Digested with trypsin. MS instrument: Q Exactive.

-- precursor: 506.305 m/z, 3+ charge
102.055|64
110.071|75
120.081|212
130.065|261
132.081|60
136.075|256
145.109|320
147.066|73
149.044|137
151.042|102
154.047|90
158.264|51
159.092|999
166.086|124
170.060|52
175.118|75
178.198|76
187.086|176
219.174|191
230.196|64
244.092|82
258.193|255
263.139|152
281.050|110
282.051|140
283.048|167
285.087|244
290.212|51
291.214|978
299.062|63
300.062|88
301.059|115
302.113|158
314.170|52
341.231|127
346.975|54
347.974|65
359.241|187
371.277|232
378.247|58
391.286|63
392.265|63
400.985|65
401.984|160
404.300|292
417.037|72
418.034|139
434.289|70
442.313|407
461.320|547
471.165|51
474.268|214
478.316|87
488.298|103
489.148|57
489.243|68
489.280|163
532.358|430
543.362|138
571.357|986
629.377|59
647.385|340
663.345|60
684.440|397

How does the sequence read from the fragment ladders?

Precursor m/z 506.305, charge 3+, neutral mass 1515.893 Da.

Stepping through the y ions from the C-terminus, beginning from water plus a proton (19.018):
y1 291.214: +272.196 = K(+144.10)
y2 404.300: +113.086 = L/I
y3 461.320: +57.020 = G
y4 532.358: +71.038 = A
y5 647.385: +115.027 = D
Last y -> MH+ (whole peptide): 869.52 = an unassigned stretch

b fragments, read from the N-terminus, starting with one proton (1.007):
b1 258.193: +257.186 = L/I with the terminal +144.10
b2 371.277: +113.084 = L/I
b3 442.313: +71.036 = A
b4 571.357: +129.044 = E
b5 684.440: +113.083 = L/I

Given the precursor mass, the b ion at 684.440 and the y ion at 647.385 break bonds that are 186.08 apart: W

Peptide matched to the spectrum: (itraq4)-IIAELWDAGIK(itraq4), computed mass 1515.890 Da. These steps cannot tell L from I.

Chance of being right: 99%
Fragment assignments: 102.055 Imm-E, 145.109 tag ion, 159.092 Imm-W, 230.196 a1, 244.092 internal DAG, 258.193 b1, 291.214 y1, 302.113 internal WD, 314.170 internal IAE, 371.277 b2, 404.300 y2, 442.313 b3, 461.320 y3, 532.358 y4, 543.362 a4, 571.357 b4, 629.377 y5-H2O, 647.385 y5, 684.440 b5